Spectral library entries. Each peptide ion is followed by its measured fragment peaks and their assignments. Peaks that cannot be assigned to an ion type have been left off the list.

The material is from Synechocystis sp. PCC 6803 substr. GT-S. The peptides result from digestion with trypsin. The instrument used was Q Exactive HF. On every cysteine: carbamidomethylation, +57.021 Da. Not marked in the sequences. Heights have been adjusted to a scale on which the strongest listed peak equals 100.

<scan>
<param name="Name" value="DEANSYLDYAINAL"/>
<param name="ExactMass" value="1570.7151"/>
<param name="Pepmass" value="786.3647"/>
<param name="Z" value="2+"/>
<productMz>132.102 136.076 158.092 185.128 186.087 202.082 203.139 217.082 228.133 245.076 297.118 299.172 300.155 315.129 316.113 317.180 350.135 370.209 392.181 413.239 430.156 430.264 463.217 501.302 517.190 647.337 662.245 680.251 761.384 776.314 908.362 1054.405 1071.425 1124.458 1125.435 1142.452</productMz>
<relInt>35.8 44.3 45.7 10.3 83.8 5.6 67.6 43.4 26.0 100.0 7.8 45.0 9.1 9.7 32.5 38.0 23.6 7.6 6.8 18.0 9.3 6.8 21.1 5.4 21.9 7.9 7.1 8.7 9.5 11.4 21.0 11.0 19.2 19.9 36.1 43.4</relInt>
<ion>"y1" "imm(Y)" "internal AN-CO" "y2-H2O" "internal AN" "internal NS" "y2" "a2" "internal IN" "b2" "internal EAN-H2O" "y3-H2O" "y3-NH3" "internal EAN" "b3" "y3" "internal DYA" "internal AINA" "internal YLD" "y4-NH3" "b4" "y4" "internal LDYA" "y5" "b5" "y6-NH3" "b6-H2O" "b6" "y7-H2O" "b7-NH3" "b8" "b9-NH3" "b9" "b10-H2O" "b10-NH3" "b10"</ion>
</scan>
Probability: 0.99

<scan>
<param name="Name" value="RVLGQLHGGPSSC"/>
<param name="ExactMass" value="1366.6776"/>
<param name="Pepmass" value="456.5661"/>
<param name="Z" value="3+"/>
<productMz>110.072 133.043 179.048 248.070 252.108 266.080 325.211 349.164 353.110 402.745 431.258 451.253 459.766 508.292 542.804 551.811 554.339 586.319 595.322 639.427 667.424 804.483 861.502 918.517</productMz>
<relInt>22.8 30.0 100.0 9.0 2.1 19.6 3.1 6.2 1.4 19.5 20.9 2.1 67.7 8.1 33.1 17.4 7.5 23.4 2.4 9.2 18.7 12.5 2.4 6.3</relInt>
<ion>"imm(H)" "imm(C(cam))" "y1" "y2-H2O" "internal HGG" "y2" "b6-H2O^2" "internal HGGP" "y3" "b7^2" "b8^2" "b9-NH3^2" "b9^2" "b10^2" "b11-H2O^2" "b11^2" "b5" "b12-H2O^2" "b12^2" "a6" "b6" "b7" "b8" "b9"</ion>
</scan>
Probability: 0.99

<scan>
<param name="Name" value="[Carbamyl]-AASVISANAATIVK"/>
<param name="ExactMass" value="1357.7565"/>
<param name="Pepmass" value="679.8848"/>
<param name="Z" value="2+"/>
<productMz>115.050 129.102 130.086 143.081 147.113 158.092 159.112 185.165 186.087 187.107 201.123 213.159 240.134 245.124 246.181 255.109 258.145 273.119 300.192 344.155 344.193 354.177 359.264 372.187 460.312 485.271 494.298 531.350 554.292 572.302 602.390 625.334 716.428 787.466 828.419 856.487 857.476 874.498 969.569 970.561 987.582 1086.650 1173.682 1244.719</productMz>
<relInt>15.0 1.7 4.8 1.3 11.5 1.7 3.6 3.1 24.2 3.9 2.4 1.3 4.4 5.6 8.7 100.0 2.3 32.4 1.9 1.3 3.8 90.8 5.2 41.0 14.5 14.0 2.4 6.5 3.3 2.8 4.4 2.8 14.5 20.7 6.0 1.9 1.6 65.4 1.9 3.1 75.3 8.8 3.9 1.1</relInt>
<ion>"b1" "y1-H2O" "y1-NH3" "internal AA" "y1" "a2" "internal SV-CO" "internal VI-CO" "b2" "internal SV" "internal IS" "internal VI" "internal ASV-H2O" "a3" "y2" "b3-H2O" "internal ASV" "b3" "internal SVI" "internal SANA" "a4" "b4-H2O" "y3" "b4" "y4" "b5" "y10^2" "y5" "b6-H2O" "b6" "y6" "b7-H2O" "y7" "y8" "b9" "y9-H2O" "y9-NH3" "y9" "y10-H2O" "y10-NH3" "y10" "y11" "y12" "y13"</ion>
</scan>
Probability: 0.90

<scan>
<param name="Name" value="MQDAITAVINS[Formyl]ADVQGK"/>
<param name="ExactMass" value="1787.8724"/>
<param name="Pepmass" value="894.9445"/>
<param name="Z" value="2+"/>
<productMz>187.071 204.134 243.080 244.093 260.106 272.160 300.155 314.181 315.129 315.166 332.193 358.108 375.133 401.206 416.142 418.175 428.214 429.144 431.261 446.170 531.261 546.291 559.255 617.327 642.293 660.300 713.328 731.340 732.347 812.395 830.404 846.394 886.435 959.479 1058.546 1129.583 1213.614 1230.632 1343.717 1414.752 1415.754 1529.784 1530.784</productMz>
<relInt>4.2 12.6 6.8 11.8 37.1 4.2 13.9 5.5 14.2 6.2 18.3 4.0 48.4 3.8 3.2 8.0 11.8 12.1 15.4 54.4 14.6 6.7 14.6 4.1 3.5 5.7 7.5 7.4 14.4 4.6 8.6 38.8 7.6 59.0 45.0 38.4 5.6 100.0 24.5 8.2 8.6 18.4 18.9</relInt>
<ion>"internal DA" "y2" "b2-NH3" "internal QD" "b2" "internal TAV" "internal DAI" "y3-H2O" "internal QDA" "y3-NH3" "y3" "b3-NH3" "b3" "internal DAIT" "internal NS[Formyl]AD" "a4" "internal QDAI" "b4-NH3" "y4" "b4" "a5" "y5" "b5" "y6" "b6-H2O" "b6" "b7-H2O" "b7" "y7" "b8-H2O" "b8" "y8" "prec-NH3^2" "y9" "y10" "y11" "y12-NH3" "y12" "y13" "y14" "y14 iso1" "y15" "y15 iso1"</ion>
</scan>
Probability: 0.90